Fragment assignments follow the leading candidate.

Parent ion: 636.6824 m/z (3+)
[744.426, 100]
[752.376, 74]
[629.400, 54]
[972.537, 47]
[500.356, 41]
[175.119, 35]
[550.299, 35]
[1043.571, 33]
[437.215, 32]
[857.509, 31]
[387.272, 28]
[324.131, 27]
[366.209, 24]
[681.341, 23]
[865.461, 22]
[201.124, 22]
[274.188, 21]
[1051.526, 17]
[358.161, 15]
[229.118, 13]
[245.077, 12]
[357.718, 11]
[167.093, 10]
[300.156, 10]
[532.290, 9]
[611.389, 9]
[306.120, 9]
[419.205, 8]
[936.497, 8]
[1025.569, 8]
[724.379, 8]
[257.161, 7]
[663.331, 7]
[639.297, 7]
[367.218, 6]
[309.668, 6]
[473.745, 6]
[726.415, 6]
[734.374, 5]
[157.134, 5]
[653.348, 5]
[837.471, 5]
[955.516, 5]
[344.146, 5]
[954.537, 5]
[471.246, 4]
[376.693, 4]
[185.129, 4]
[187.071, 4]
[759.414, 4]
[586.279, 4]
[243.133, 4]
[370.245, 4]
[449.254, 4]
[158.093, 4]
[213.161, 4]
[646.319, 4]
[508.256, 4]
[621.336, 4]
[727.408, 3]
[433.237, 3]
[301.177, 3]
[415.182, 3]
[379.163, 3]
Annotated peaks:
ion	m/z
y1 +R	175.119
y2 +V	274.188
y3 +L	387.272
y4 +L	500.356
y5 +E	629.400
y6 +D	744.426
y7 +L	857.509
y8 +D	972.537
y9 +A	1043.571
b1 +[+57.0215]-E	187.071
b2 +H	324.131
b3 +L	437.215
b4 +L	550.299
b5 +M	681.341
b6 +A	752.376
b6²⁺	376.693
b7 +L	865.461
b7²⁺	433.237
b8 +A	936.497
b9 +D	1051.526
y1-NH3	158.093
y2-NH3	257.161
y3-NH3	370.245
y5-H2O	611.389
y6-H2O	726.415
y8-NH3	955.516
y9-H2O	1025.569
b2-H2O	306.120
b3-H2O	419.205
b4-H2O	532.290
b5-H2O	663.331
a5	653.348
a6	724.379
a7	837.471
AL-CO internal	157.134
AL internal	185.129
DL-CO internal	201.124
LV internal	213.161
DL internal	229.118
EL internal	243.133
DE internal	245.077
LAD internal	300.156
DLD internal	344.146
LDE internal	358.161
ADLD internal	415.182
LDEL internal	471.246
Candidate sequences:
#1 [+57.0215]-EHLLMALADLDELLVR (prob. 80%)
#2 EH[+57.0215]LLMALADLDELLVR (prob. 5%)
These differ only in where the modification sits.
Observed mass: 1907.025 Da

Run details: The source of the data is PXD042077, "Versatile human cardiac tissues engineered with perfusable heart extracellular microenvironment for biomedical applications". The material is from Sus scrofa domesticus. Sample details: material: decellularized heart extracellular matrix hydrogel. The proteins underwent trypsin digestion. Instrument: Q Exactive HF; fragmentation: HCD.